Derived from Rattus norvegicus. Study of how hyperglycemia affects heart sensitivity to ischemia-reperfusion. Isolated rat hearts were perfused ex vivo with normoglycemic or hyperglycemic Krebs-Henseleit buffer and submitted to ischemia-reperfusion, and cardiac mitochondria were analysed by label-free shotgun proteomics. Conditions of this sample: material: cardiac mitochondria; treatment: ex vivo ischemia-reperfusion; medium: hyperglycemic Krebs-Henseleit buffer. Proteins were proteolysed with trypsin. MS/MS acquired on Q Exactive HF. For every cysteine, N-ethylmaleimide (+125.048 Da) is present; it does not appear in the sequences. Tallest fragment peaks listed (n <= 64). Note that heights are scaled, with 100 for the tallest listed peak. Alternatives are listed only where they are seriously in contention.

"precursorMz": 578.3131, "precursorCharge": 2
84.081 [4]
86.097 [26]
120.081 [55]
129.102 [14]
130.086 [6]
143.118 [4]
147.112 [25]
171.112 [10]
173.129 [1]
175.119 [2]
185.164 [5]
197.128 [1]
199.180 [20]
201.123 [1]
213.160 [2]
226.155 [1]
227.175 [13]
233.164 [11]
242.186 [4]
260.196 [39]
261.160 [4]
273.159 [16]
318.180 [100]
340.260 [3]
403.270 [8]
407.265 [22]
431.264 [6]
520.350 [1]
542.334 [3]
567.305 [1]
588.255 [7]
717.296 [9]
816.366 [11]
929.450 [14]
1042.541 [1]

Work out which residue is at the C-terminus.
Arginine [R].

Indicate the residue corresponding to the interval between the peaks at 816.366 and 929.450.
The spacing comes out at 113.084. That corresponds to leucine or isoleucine (L/I), residue mass 113.084.

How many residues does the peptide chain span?
Residue count: 9.

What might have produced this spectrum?
1. LIIVEGCQR [very high]

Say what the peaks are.
86.097: immonium L/I
199.180: a2
929.450: y7
227.175: b2
816.366: y6
717.296: y5
588.255: y4
340.260: b3
175.119: y1
1042.541: y8

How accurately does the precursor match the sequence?
The mass error is -0.1 ppm, as the calculated m/z is 578.3132.

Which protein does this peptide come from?
Sodium/potassium-transporting ATPase subunit alpha-1 (Atp1a1, P06685), residues 699 to 707 (other genes whose proteins hold it: 5).